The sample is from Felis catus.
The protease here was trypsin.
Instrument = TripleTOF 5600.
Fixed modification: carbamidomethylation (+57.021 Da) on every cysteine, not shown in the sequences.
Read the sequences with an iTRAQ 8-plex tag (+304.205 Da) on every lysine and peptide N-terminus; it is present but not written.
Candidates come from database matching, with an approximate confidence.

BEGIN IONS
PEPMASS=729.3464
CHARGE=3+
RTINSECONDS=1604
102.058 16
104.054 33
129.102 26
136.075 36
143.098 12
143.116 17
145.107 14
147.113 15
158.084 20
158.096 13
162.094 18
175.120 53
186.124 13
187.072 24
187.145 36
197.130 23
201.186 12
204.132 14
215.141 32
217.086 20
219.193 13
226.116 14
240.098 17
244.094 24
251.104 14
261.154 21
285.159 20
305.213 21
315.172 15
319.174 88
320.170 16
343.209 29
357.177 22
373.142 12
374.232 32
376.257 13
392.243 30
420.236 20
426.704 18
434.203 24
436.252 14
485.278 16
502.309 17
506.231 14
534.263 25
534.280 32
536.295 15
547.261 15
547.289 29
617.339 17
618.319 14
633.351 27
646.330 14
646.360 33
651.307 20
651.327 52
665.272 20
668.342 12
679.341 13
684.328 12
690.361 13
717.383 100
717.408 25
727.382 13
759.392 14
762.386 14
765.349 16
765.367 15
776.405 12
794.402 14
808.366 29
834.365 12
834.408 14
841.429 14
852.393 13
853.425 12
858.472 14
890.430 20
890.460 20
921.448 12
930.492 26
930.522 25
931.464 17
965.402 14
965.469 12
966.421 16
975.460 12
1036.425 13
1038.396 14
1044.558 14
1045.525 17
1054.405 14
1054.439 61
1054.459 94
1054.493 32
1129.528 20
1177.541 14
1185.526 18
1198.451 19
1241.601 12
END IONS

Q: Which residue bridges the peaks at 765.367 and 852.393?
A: The separation is 87.026, consistent with serine (S) at residue mass 87.032.

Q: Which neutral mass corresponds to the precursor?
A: 2185.017 Da, the result of (m/z minus 1.00728) times 3.

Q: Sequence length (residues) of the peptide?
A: Residue count: 19.

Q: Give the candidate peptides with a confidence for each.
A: SSGDNSSDMANVAVIDGSR
Assignment confidence: confident

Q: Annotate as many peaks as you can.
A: immonium M at 104.05, y1+ at 175.12, cleaved tag at 305.21, y6-NH3++ at 315.17, y3+ at 319.17, b1+ at 392.24, y4+ at 434.20, b3+ at 536.30, y5+ at 547.29, y6+ at 646.36, b4+ at 651.33, y7+ at 717.38, b5+ at 765.37, b6+ at 852.39, y9+ at 930.49, b8+ at 1054.46

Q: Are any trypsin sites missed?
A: None were missed.